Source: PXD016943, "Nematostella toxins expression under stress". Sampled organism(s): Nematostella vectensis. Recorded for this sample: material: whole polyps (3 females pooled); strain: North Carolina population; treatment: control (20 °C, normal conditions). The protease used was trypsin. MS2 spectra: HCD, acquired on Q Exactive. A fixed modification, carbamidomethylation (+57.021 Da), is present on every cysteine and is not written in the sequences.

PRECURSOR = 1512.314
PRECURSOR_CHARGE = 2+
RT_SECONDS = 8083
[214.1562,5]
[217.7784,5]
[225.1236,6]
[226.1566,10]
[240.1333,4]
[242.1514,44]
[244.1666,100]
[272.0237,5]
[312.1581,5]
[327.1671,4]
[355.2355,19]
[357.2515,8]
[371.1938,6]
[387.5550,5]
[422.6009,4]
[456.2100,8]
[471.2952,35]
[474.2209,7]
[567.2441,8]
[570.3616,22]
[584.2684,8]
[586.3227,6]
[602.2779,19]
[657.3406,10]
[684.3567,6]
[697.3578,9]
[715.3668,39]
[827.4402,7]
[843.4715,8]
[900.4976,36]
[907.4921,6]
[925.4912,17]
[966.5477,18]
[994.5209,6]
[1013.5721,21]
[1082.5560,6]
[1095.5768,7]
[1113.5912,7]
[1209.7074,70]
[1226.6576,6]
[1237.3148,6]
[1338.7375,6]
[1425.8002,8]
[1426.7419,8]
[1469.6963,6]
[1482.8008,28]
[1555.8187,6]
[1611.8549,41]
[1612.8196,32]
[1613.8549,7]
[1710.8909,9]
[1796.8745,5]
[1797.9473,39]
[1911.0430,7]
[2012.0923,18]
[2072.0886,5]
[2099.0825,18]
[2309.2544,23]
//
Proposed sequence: LQISGSEPISTLSVEGSEPVLGCLVNIPK (0.99)
Mods: only the fixed ones | Molecular formula: C132H223N33O45S | Monoisotopic mass: 3022.5897 Da | Explained intensity: 77% | Bonds covered: 21 of 28 | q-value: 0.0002 | Taxon: Nematostella vectensis | Measured neutral mass: 3022.613 Da
Peak annotations: a2 at 214.1562, b2-NH3 at 225.1236, y2-H2O at 226.1566, b2 at 242.1514, y2 at 244.1666, b3 at 355.2355, y3 at 357.2515, y4 at 471.2952, y5 at 570.3616, b6 at 586.3227, b7-H2O at 697.3578, b7 at 715.3668, y7 at 843.4715, y8 at 900.4976, b9-H2O at 907.4921, b9 at 925.4912, b10-H2O at 994.5209, y9 at 1013.5721, b11-H2O at 1095.5768, b11 at 1113.5912, y11 at 1209.7074, b12 at 1226.6576, y12 at 1338.7375, y13 at 1425.8002, y14 at 1482.8008, y15 at 1611.8549, y16 at 1710.8909, b18-H2O at 1796.8745, y17 at 1797.9473, y18 at 1911.0430, y19 at 2012.0923, y20 at 2099.0825, y22 at 2309.2544